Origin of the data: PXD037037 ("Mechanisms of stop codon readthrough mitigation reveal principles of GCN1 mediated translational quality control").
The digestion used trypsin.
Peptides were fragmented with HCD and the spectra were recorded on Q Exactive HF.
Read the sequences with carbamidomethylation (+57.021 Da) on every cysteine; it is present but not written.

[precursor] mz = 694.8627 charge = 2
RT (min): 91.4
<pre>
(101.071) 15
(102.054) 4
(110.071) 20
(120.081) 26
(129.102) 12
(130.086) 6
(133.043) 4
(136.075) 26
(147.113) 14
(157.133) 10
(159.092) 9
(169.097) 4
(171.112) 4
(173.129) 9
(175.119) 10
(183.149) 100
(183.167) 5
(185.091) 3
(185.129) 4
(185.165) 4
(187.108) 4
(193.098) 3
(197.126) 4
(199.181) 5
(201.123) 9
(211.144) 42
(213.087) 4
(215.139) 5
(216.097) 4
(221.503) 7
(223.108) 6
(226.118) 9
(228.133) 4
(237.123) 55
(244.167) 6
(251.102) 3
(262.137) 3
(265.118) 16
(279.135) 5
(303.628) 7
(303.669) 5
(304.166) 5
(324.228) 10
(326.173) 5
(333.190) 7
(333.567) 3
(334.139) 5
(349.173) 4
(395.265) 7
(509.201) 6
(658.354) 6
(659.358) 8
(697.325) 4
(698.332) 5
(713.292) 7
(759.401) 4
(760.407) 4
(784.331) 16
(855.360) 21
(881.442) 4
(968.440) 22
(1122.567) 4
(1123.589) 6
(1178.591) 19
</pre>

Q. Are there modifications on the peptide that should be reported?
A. None to report.

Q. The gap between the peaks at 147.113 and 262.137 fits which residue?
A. The spacing comes out at 115.024. That corresponds to aspartate (D), residue mass 115.027.

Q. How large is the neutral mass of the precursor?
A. In daltons, 1387.711, from (m/z − 1.00728) × 2.

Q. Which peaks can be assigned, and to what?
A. {"147.113": "y_1 +K", "262.137": "y_2 +D", "349.173": "y_3 +S", "509.201": "y_4 +C", "713.292": "y_6 +GF", "784.331": "y_7 +A", "855.360": "y_8 +A", "968.440": "y_9 +L", "1178.591": "y_11 +PI", "211.144": "b_2 +PI", "129.102": "y_1-H2O", "130.086": "y_1-NH3", "183.149": "a_2", "157.133": "internal LA-CO", "185.129": "internal LA", "324.228": "internal IPI", "395.265": "internal PILA", "120.081": "Imm-F", "133.043": "Imm-C(cam)"}

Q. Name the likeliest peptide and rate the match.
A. PIPILAAGFCSDK
Confidence in the match: confident

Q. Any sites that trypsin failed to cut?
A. Zero.

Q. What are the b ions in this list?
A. b2.